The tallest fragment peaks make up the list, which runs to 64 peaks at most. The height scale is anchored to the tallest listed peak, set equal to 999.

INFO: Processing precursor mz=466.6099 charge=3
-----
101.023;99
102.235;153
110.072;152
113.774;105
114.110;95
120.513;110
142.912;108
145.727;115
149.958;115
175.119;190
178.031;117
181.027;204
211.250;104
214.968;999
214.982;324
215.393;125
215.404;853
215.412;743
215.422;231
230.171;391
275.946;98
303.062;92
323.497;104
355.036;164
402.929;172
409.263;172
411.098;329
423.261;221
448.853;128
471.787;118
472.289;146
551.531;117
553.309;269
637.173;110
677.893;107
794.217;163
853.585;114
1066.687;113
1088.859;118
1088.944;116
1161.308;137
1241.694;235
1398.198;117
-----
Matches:
1. (tmt)-K(tmt)EEPPPSR, 0.90
PTMs: a TMT 6/10/11-plex tag on the N-terminus and a TMT 6/10/11-plex tag on K1; Mass error: -0.1 ppm; Share of listed intensity explained: 14%; Backbone bonds with an ion: 3 of 7; Protein match: Arf-GAP with Rho-GAP domain, ANK repeat and PH domain-containing protein 1 (ARAP1, Q96P48); Position in protein: 249-256; Protein's organism: Homo sapiens; Neutral mass: 1396.808 Da
Peak annotations: y(1) 175.12 | tag ion 230.17 | b(3)^2 423.26 | b(4)^2 471.79 | y(5) 553.31

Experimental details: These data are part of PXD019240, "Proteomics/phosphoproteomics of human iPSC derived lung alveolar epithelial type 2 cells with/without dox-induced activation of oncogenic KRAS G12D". Sample source (organism): Homo sapiens. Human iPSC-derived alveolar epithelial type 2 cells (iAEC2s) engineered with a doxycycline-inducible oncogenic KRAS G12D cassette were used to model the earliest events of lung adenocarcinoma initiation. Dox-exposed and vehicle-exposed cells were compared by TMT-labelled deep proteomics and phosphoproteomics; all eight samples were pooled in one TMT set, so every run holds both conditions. Recorded for this sample: strain: iPSC line with NKX2-1 GFP and SFTPC tdTomato reporters; material: iPSC-derived alveolar epithelial type 2 cells; genotype: doxycycline-inducible KRAS G12D in AAVS1; extract: whole proteome; tmt mix: doxycycline vs vehicle. Proteins were cut into peptides with trypsin. Spectra from Q Exactive HF-X. Note that fragments of known charge are reported as if singly charged.